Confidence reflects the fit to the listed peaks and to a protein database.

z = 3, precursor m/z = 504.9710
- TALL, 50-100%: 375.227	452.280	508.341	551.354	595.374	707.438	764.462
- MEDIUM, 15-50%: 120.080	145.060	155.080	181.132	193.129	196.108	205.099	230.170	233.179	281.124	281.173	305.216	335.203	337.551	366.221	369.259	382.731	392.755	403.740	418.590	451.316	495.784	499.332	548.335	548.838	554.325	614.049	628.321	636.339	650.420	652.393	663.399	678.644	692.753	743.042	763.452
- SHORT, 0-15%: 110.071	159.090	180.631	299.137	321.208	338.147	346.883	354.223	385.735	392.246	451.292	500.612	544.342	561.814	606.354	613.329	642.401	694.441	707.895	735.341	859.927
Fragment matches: 451.316 y1, 508.341 y2, 595.374 y3, 652.393 y4, 375.227 y5++, 403.740 y6++, 452.280 b1, 551.354 b2, 650.420 b3, 707.438 b4, 764.462 b5, 366.221 y5-H2O++, 145.060 GS internal, 155.080 GP internal, 299.137 GPGS internal, 120.080 immonium F, 305.216 cleaved tag
Plausible peptides:
1. [+304.2071]-FVVGGPGSGK[+304.2071] 0.99
Modified residues: a TMTpro tag on the N-terminus and a TMTpro tag on K10
Formula: C57[13C]14H115N13[15N]4O18
Monoisotopic mass: 1511.8957 Da
Error: -3.0 ppm
Backbone bonds with an ion: 9 of 9
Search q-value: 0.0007
Neutral mass: 1511.891 Da
Order not fixed by the main ion series: none

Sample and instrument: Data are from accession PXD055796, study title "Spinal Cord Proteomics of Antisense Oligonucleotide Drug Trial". The specimen is from Homo sapiens. Experimental condition: run type: fraction series; material: spinal cord tissue; extract: high-pH reversed-phase peptide fraction; fraction: 28. Digestion protease: trypsin. Acquisition: HCD on Orbitrap Astral.